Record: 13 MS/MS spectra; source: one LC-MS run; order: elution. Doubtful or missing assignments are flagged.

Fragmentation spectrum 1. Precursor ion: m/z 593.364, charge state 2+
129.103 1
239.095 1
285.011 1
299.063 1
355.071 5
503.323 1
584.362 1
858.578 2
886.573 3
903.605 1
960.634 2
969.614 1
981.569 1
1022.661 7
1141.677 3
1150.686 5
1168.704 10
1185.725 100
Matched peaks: b7 (903.605); b7-NH3 (886.573); prec-H2O^2 (584.362); prec (1185.725)
Match: KIRRVLHTY, probability 0.60 or other, probability 0.40
Measured neutral mass: 1184.713 Da

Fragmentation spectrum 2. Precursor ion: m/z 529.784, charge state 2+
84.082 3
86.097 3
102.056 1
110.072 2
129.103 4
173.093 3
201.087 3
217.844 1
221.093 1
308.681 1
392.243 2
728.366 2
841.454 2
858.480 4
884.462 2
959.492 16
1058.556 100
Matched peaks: y5^2 (308.681); y7 (858.480); b2 (201.087); b6 (728.366); b7 (884.462); y7-NH3 (841.454); a2 (173.093); prec (1058.556); L/I immonium (86.097); E immonium (102.056)
Match: AEIERERGV, probability 0.90
Formula: C43H75N15O16
Bonds covered: 4 of 8
Protein's organism: Homo sapiens
Measured neutral mass: 1057.553 Da
Residues the ladder does not order: A1-E2, I3-E4, R5-E6, G8-V9

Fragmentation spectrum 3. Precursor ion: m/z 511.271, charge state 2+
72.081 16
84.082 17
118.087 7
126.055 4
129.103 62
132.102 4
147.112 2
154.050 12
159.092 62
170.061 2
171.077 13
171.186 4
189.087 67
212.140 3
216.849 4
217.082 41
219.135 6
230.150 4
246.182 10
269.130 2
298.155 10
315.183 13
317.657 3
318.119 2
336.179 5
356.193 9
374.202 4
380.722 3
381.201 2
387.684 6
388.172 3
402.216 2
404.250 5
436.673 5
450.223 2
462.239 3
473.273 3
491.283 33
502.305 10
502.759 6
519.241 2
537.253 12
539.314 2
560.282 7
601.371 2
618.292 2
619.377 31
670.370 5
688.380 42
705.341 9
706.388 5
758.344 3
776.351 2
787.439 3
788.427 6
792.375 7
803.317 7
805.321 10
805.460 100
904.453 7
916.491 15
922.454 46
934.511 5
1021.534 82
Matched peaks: y1 (118.087); y2 (246.182); y4 (404.250); y5 (491.283); y6 (619.377); y7 (805.460); y8 (934.511); b2 (217.082); b5 (618.292); b7 (776.351); b8 (904.453); y5-H2O (473.273); y6-H2O (601.371); y7-H2O (787.439); y7-NH3 (788.427); y8-H2O (916.491); b7-H2O (758.344); a2 (189.087); prec-NH3^2 (502.759); prec (1021.534); int. TK-H2O (212.140); int. TK (230.150); int. WK (315.183); int. KSGT (374.202); int. WKS (402.216); V immonium (72.081); K-NH3 immonium (84.082); W immonium (159.092)
Match: SEWKSGTKV, probability 0.99
Formula: C45H72N12O15
Bonds covered: 7 of 8
Protein's organism: Homo sapiens
Measured neutral mass: 1020.527 Da
Residues the ladder does not order: G6-T7

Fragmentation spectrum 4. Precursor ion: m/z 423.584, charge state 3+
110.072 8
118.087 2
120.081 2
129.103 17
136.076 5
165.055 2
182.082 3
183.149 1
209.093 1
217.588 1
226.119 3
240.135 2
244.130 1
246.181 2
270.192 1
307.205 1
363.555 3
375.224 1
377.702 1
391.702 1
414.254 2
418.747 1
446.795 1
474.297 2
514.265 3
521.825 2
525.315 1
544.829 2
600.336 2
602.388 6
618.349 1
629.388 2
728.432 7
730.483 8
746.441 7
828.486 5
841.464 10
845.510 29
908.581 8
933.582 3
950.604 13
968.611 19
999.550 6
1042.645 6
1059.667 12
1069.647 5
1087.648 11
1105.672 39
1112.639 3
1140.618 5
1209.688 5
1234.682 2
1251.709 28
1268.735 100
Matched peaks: y1 (182.082); y8 (999.550); y9 (1112.639); b2 (270.192); b5 (525.315); b8 (950.604); b8-NH3 (933.582); b9-H2O (1069.647); prec (1268.735); H immonium (110.072); Y immonium (136.076)
Match: RLPSALRRHY, probability 0.90
Formula: C56H93N21O13
Bonds covered: 5 of 9
Protein's organism: Homo sapiens
Measured neutral mass: 1267.730 Da
Residues the ladder does not order: P3-A5, L6-R8

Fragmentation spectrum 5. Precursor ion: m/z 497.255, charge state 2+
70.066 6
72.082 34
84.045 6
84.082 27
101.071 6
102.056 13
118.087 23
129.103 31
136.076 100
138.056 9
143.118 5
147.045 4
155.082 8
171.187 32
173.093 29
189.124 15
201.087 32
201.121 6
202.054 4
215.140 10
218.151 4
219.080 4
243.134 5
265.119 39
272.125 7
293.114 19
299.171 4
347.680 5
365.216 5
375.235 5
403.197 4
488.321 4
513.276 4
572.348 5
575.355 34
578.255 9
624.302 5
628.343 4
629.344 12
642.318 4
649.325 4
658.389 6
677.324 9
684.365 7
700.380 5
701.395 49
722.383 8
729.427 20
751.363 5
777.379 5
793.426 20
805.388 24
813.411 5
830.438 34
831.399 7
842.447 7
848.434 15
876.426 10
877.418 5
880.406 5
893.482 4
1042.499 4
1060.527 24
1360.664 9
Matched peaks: y1 (118.087); y2 (189.124); y5 (572.348); y6 (701.395); y7 (830.438); b2 (293.114); b4 (578.255); b5 (677.324); b6 (805.388); b6^2 (403.197); b7 (876.426); y3-H2O (299.171); y6-NH3 (684.365); y7-NH3 (813.411); a2 (265.119); a7 (848.434); int. ERVQ (513.276); V immonium (72.082); E-H2O immonium (84.045); Q immonium (101.071); E immonium (102.056); Y immonium (136.076)
Match: YEERVQAV, probability 0.99
Formula: C43H68N12O15
Bonds covered: 7 of 7
Protein's organism: Homo sapiens
Measured neutral mass: 992.495 Da
Residues the ladder does not order: none

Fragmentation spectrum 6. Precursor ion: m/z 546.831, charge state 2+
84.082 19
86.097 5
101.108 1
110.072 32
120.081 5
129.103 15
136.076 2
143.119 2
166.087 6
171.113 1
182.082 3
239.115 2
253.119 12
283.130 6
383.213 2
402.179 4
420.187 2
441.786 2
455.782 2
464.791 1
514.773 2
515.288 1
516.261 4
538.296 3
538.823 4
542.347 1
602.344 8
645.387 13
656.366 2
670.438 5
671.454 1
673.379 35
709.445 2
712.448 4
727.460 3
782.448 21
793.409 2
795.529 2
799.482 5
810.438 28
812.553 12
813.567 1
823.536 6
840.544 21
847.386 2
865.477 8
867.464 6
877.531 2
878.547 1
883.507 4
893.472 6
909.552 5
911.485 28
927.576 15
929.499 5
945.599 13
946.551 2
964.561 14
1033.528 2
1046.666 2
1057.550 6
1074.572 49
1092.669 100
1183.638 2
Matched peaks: y1 (166.087); y2 (253.119); y8 (877.531); y9 (964.561); b5 (542.347); b6 (670.438); b7 (727.460); b8 (840.544); b9 (927.576); y9-H2O (946.551); b7-H2O (709.445); b9-NH3^2 (455.782); a1 (101.108); a8 (812.553); K-NH3 immonium (84.082); L/I immonium (86.097); F immonium (120.081)
Match: KSARVKGLSF, probability 0.99
Formula: C49H85N15O13
Bonds covered: 7 of 9
Protein's organism: Homo sapiens
Measured neutral mass: 1091.647 Da
Residues the ladder does not order: A3-V5

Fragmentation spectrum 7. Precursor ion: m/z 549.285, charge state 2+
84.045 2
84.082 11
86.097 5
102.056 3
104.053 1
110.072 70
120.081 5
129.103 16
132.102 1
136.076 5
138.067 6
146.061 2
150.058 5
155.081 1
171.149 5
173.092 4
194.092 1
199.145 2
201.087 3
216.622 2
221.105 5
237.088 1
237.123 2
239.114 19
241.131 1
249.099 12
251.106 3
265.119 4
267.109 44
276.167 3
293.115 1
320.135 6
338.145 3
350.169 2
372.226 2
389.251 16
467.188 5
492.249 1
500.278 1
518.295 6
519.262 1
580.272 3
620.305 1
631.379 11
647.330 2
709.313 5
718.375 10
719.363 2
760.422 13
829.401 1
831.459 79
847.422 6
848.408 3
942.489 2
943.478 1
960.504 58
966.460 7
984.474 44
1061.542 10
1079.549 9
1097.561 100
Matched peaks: y1 (132.102); y3 (389.251); y4 (518.295); y5 (631.379); y6 (760.422); y7 (831.459); y8 (960.504); b2 (267.109); b3 (338.145); b4 (467.188); b5 (580.272); b6 (709.313); b8 (966.460); y3-NH3 (372.226); y4-H2O (500.278); y8-H2O (942.489); y8-NH3 (943.478); b2-H2O (249.099); b3-H2O (320.135); a2 (239.114); prec (1097.561); int. EA-CO (173.092); int. EA (201.087); E-H2O immonium (84.045); L/I immonium (86.097); E immonium (102.056); H immonium (110.072)
Match: HEAEIETRI, probability 0.99
Formula: C46H76N14O17
Bonds covered: 7 of 8
Protein's organism: Homo sapiens
Measured neutral mass: 1096.555 Da
Residues the ladder does not order: T7-R8

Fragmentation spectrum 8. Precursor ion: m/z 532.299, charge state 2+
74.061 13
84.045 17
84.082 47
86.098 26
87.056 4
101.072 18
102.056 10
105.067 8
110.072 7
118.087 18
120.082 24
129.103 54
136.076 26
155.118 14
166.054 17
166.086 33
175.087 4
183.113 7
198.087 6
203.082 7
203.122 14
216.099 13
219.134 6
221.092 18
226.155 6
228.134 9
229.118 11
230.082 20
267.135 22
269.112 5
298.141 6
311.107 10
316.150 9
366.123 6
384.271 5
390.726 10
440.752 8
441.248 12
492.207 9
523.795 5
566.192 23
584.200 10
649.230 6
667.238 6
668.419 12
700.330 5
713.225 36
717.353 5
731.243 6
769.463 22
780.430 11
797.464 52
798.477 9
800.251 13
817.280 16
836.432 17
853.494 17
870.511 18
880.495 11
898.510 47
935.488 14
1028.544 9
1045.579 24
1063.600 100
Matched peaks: y1 (166.086); y2 (267.135); y7 (836.432); y8 (935.488); b3 (384.271); b6 (668.419); b7 (797.464); b8 (898.510); b7-NH3 (780.430); b7-NH3^2 (390.726); b8-H2O (880.495); b8-H2O^2 (440.752); b8-NH3^2 (441.248); a7 (769.463); a8 (870.511); T immonium (74.061); E-H2O immonium (84.045); K-NH3 immonium (84.082); Q immonium (101.072); E immonium (102.056); F immonium (120.082)
Match: KVRVGQETF, probability 0.99
Formula: C47H78N14O14
Bonds covered: 6 of 8
Protein's organism: Homo sapiens
Measured neutral mass: 1062.583 Da
Residues the ladder does not order: V4-Q6

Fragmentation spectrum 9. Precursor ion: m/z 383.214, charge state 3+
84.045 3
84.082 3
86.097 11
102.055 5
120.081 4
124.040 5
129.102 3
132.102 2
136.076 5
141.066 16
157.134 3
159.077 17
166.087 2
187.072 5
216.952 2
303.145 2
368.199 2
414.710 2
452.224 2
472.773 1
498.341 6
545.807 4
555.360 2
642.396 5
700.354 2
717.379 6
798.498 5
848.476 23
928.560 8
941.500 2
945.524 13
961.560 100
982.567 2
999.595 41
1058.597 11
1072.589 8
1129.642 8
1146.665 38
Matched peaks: y1 (132.102); y4 (498.341); y5 (555.360); y6 (642.396); y7 (798.498); y8 (961.560); y9^2 (545.807); b2 (187.072); b8^2 (452.224); y8-NH3^2 (472.773); y9-H2O (1072.589); a2 (159.077); E-H2O immonium (84.045); L/I immonium (86.097); E immonium (102.055); Y immonium (136.076)
Match: GEYRSGPRLI, probability 0.99
Formula: C50H82N16O15
Bonds covered: 8 of 9
Protein's organism: Homo sapiens
Measured neutral mass: 1146.620 Da
Residues the ladder does not order: P7-R8

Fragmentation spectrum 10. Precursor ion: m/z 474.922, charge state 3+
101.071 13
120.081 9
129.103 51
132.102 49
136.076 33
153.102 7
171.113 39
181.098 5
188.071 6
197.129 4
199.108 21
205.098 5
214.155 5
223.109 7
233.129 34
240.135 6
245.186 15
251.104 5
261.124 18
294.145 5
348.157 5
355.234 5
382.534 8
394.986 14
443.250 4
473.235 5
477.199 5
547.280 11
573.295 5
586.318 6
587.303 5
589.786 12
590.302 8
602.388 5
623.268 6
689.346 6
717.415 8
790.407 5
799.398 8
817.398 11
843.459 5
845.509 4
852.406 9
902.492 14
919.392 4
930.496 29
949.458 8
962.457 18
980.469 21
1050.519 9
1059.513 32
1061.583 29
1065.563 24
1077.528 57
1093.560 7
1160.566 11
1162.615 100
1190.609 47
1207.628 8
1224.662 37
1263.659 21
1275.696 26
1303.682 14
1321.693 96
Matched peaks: y1 (132.102); y2 (245.186); y5 (602.388); y6 (717.415); y7 (845.509); y9 (1061.583); y10 (1224.662); y11 (1321.693); b2 (199.108); b9 (1050.519); b10^2 (589.786); y3-H2O (355.234); y10-NH3 (1207.628); y11-H2O (1303.682); b2-H2O (181.098); b10-H2O (1160.566); a2 (171.113); int. PYS (348.157); int. DTKQ (473.235); int. PYSE (477.199); Q immonium (101.071); Y immonium (136.076)
Match: TPYSEKDTKQIL, probability 0.99
Formula: C63H103N15O22
Bonds covered: 9 of 11
Protein's organism: Homo sapiens
Measured neutral mass: 1421.744 Da
Residues the ladder does not order: S4-E5, T8-K9

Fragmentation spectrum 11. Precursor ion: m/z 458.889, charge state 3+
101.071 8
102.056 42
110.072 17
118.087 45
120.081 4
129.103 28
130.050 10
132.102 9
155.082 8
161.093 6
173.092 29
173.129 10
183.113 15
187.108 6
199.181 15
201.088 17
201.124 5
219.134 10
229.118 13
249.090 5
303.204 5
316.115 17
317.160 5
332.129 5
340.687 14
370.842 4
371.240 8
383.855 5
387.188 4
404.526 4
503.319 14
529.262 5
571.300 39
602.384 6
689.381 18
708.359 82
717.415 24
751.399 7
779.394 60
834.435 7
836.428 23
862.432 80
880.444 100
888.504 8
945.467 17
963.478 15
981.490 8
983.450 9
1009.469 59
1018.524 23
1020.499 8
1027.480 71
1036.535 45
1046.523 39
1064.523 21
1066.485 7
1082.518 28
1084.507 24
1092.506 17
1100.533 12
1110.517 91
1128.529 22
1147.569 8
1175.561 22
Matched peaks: y1 (118.087); b4 (571.300); b5 (708.359); b6 (779.394); b7 (880.444); b8 (1027.480); b9 (1128.529); y2-H2O (229.118); b7-H2O (862.432); b8-CH4SO (963.478); b8-H2O (1009.469); b9-CH4SO (1064.523); b9-H2O (1110.517); a6 (751.399); a9 (1100.533); int. AT-H2O (155.082); int. AT (173.092); int. TM[+15.9949] (249.090); E immonium (102.056); H immonium (110.072)
Match: RLWDHATM[+15.9949]TEV, probability 0.99
Formula: C59H91N17O19S
Bonds covered: 7 of 10
Protein's organism: Homo sapiens
Measured neutral mass: 1373.645 Da
Residues the ladder does not order: R1-D4

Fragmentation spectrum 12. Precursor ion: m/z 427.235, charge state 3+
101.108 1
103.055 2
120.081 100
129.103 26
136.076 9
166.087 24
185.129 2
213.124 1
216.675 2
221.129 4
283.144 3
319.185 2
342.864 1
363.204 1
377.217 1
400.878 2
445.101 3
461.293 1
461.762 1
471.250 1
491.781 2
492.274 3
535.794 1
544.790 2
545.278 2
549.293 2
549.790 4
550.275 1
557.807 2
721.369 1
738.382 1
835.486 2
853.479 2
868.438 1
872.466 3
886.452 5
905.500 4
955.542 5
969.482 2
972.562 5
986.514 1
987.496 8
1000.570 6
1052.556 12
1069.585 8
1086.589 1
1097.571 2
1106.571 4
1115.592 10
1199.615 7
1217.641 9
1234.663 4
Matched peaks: y1 (166.087); b3 (377.217); b7 (853.479); b8 (1000.570); b9^2 (557.807); y7-NH3 (886.452); b2-NH3 (213.124); b7-H2O (835.486); b8-H2O^2 (491.781); b8-NH3^2 (492.274); b9-NH3 (1097.571); b9-NH3^2 (549.293); a1 (101.108); a8 (972.562); F immonium (120.081); Y immonium (136.076)
Match: KTFKGKYFNF, probability 0.90
Formula: C64H90N14O14
Bonds covered: 4 of 9
Protein's organism: Homo sapiens
Measured neutral mass: 1278.683 Da
Residues the ladder does not order: K1-F3, K4-Y7

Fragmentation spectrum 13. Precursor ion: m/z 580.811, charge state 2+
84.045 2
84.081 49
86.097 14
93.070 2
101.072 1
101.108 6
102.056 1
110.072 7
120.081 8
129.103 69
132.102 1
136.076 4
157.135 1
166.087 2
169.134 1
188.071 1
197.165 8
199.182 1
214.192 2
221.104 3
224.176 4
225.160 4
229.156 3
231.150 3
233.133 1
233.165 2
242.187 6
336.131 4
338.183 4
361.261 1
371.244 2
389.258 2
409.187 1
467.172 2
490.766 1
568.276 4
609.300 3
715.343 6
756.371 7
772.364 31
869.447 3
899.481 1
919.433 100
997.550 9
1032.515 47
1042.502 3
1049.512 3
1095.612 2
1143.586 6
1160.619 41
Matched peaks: y2 (338.183); y4 (568.276); y5 (715.343); y6 (772.364); y7 (919.433); y8 (1032.515); b2 (242.187); b3 (389.258); b2-H2O (224.176); b2-NH3 (225.160); b3-H2O (371.244); a1 (101.108); a2 (214.192); a3 (361.261); prec (1160.619); E-H2O immonium (84.045); K-NH3 immonium (84.081); L/I immonium (86.097); E immonium (102.056); F immonium (120.081); Y immonium (136.076)
Match: KLFGFTERY, probability 0.99
Formula: C56H81N13O14
Bonds covered: 6 of 8
Measured neutral mass: 1159.607 Da
Residues the ladder does not order: T6-E7, R8-Y9

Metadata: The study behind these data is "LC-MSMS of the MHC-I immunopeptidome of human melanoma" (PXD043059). This sample is of Homo sapiens origin. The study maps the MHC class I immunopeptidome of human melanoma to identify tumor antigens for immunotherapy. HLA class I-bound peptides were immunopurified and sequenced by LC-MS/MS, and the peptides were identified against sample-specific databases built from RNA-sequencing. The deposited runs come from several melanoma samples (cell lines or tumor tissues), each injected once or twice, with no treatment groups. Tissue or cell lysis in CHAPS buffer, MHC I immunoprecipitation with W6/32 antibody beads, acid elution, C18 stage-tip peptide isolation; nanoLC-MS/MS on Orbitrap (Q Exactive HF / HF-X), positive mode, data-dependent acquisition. Experimental condition: extract: MHC class I immunoprecipitated peptides. Digestion protocol: none (no protease).